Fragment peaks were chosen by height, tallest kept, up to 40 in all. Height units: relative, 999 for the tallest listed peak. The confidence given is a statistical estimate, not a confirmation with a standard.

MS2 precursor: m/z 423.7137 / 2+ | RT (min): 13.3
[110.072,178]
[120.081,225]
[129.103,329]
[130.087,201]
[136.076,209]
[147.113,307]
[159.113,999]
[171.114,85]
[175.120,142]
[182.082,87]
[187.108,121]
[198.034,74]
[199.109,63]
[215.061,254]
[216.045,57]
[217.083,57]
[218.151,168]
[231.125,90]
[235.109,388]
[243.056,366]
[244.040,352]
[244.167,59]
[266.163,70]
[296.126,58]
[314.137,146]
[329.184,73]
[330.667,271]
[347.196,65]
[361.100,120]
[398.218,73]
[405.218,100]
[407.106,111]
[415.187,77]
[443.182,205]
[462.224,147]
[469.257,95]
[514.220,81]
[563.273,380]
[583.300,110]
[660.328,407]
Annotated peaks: y1 +K (147.113); y2 +A (218.151); y3 +E (347.196); y4 +D (462.224); y5 +T (563.273); y6 +P (660.328); y6 2+ (330.667); b2 +SV (187.108); y1-H2O (129.103); y1-NH3 (130.087); y3-H2O (329.184); a2 (159.113); PT-CO internal (171.114); PT internal (199.109); TD internal (217.083); PTD-H2O internal (296.126); PTD internal (314.137); PTDE internal (443.182); PTDEA internal (514.220)
Call: SVPTDEAK (0.99)
Theoretical neutral mass: 845.4131 Da; Precursor mass error: -0.3 ppm; Cleavages seen: 6 of 7; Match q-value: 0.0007; Measured neutral mass: 845.413 Da; Order taken from the database: S1-V2

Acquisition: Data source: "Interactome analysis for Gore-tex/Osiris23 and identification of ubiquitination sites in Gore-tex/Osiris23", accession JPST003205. In terms of species, the sample is from Drosophila melanogaster. The sample: strain: Schneider 2 (S2) cells; material: cultured cells; medium: Sf-900II serum-free medium. The protease here was trypsin.